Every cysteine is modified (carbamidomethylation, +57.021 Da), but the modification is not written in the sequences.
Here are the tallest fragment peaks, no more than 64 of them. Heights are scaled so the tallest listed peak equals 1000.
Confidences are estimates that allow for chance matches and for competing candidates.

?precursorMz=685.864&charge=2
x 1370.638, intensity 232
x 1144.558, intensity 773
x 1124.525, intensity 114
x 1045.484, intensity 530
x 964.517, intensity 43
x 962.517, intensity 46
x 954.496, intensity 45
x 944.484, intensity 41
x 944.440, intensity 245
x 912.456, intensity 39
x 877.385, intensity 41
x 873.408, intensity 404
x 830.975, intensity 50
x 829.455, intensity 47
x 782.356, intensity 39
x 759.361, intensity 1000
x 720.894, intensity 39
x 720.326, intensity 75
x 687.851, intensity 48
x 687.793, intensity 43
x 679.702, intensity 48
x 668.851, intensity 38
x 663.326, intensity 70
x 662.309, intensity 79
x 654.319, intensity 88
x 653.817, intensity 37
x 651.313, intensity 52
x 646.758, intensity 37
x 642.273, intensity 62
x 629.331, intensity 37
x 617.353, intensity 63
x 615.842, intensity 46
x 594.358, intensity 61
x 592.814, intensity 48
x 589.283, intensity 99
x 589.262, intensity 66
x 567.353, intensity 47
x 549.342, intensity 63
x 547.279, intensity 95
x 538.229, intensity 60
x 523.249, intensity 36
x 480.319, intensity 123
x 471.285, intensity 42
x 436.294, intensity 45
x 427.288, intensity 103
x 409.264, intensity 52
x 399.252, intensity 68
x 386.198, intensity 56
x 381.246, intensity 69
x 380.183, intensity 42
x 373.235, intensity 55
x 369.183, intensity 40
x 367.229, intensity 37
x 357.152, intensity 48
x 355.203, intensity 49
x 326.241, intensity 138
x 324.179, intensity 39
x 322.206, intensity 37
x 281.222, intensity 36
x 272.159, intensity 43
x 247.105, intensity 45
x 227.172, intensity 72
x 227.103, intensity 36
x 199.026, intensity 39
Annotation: b2 = 227.172 | int(VTA) = 272.159 | b3 = 326.241 | y7^2 = 380.183 | b4 = 427.288 | b5-18 = 480.319 | y10^2 = 523.249 | y5 = 547.279 | b6-18 = 594.358 | y12^2 = 629.331 | y6 = 662.309 | y7 = 759.361 | y8 = 873.408 | y9 = 944.440 | y10 = 1045.484 | y11 = 1144.558
Putative IDs: {"LIVTANPDSIDGR": "high, 99%"}
PTMs: none
Chemical formula: C58H99N17O21
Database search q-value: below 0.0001
Neutral mass: 1369.713 Da
Order not shown by the fragments: S9-R13
Probably co-isolated: VM[Oxidation]YQLMSPEEK/2 at m/z 685.82, with b4 = 538.229 | y5 = 589.283 | b5 = 651.313 | b6 = 782.356 | y9 = 1124.525

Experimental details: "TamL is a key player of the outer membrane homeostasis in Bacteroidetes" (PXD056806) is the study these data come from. The sample was obtained from Flavobacterium johnsoniae. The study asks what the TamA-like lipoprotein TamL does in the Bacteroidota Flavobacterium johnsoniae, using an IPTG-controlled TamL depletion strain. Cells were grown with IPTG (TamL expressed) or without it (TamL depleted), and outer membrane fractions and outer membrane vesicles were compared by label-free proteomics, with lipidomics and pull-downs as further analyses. Sample conditions: medium: CYE medium. Protein digestion was performed with trypsin. The instrument in this experiment was timsTOF Pro.